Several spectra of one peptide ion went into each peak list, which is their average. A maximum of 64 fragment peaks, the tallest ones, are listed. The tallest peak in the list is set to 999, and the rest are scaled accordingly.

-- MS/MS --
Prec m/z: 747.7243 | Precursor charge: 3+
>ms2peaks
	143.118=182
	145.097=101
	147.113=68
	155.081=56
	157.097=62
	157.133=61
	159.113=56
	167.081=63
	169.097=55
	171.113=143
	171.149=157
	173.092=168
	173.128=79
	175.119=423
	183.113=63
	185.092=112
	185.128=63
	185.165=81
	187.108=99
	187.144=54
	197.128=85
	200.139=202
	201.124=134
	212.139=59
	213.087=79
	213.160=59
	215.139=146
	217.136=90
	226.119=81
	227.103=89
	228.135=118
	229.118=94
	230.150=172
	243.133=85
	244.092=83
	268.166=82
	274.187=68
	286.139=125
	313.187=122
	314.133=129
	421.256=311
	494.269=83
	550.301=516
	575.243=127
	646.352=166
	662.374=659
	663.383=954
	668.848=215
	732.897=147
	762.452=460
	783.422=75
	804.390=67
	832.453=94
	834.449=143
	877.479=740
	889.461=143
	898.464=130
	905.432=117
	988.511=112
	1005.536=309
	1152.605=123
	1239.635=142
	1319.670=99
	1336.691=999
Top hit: GIKM[Oxidation]ETTKPSFQDVLEFVR, probability 99%
Share of listed intensity explained: 69% | Stretches of unproven order: G1-I2, K3-M4, E5-T6
What each peak is: 143.118 -> a2, 157.097 -> int PS-CO, 167.081 -> int PS-H2O, 171.113 -> b2, 175.119 -> y1, 185.092 -> int PS, 185.165 -> int VL-CO, 212.139 -> int TK-H2O, 213.160 -> int VL, 215.139 -> int LE-CO, 230.150 -> int TK, 243.133 -> int LE, 244.092 -> int QD, 274.187 -> y2, 313.187 -> int KPS, 421.256 -> y3, 494.269 -> y8-H2O++, 550.301 -> y4, 575.243 -> int PSFQD, 646.352 -> y5-NH3, 663.383 -> y5, 668.848 -> y11++, 732.897 -> y12++, 762.452 -> y6, 783.422 -> y13++, 877.479 -> y7, 889.461 -> y15-H2O++, 898.464 -> y15++, 988.511 -> y8-NH3, 1005.536 -> y8, 1152.605 -> y9, 1239.635 -> y10, 1319.670 -> y11-NH3, 1336.691 -> y11

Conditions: In terms of species, the sample is from Escherichia coli. Fragmentation method: HCD.